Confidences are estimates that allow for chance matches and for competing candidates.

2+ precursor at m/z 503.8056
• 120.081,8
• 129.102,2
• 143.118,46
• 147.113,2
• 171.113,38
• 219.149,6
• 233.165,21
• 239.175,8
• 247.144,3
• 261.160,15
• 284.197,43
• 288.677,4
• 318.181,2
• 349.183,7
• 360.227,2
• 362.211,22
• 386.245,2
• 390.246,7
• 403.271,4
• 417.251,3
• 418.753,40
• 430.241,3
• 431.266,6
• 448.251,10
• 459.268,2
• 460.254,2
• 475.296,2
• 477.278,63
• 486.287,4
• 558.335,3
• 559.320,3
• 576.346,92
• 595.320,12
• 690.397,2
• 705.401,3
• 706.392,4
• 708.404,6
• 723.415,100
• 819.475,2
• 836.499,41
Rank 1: GILFVSSRK (99%)
Elemental formula: C46H79N13O12
Monoisotopic mass: 1005.5971 Da
Mass error: -0.5 ppm
Matched intensity: 91%
Observed mass: 1005.597 Da
Order not shown by the fragments: S7-R8
Fragment matches:
120.081 immonium F
129.102 y1-18
143.118 a2
147.113 y1
171.113 b2
219.149 int FV-28
233.165 int LF-28
247.144 int FV
261.160 int LF
284.197 b3
288.677 y5(2+)
360.227 int LFV
362.211 y6(2+)
390.246 y3
403.271 a4
418.753 y7(2+)
430.241 int VSSR
431.266 b4
459.268 y4-18
460.254 y4-17
475.296 y8(2+)
477.278 y4
558.335 y5-18
559.320 y5-17
576.346 y5
705.401 y6-18
706.392 y6-17
723.415 y6
819.475 y7-17
836.499 y7

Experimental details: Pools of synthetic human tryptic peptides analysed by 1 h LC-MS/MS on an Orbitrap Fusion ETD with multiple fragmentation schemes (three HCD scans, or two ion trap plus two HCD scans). Experimental condition: run type: standard. Fragmented using HCD. The peptides are synthetic standards.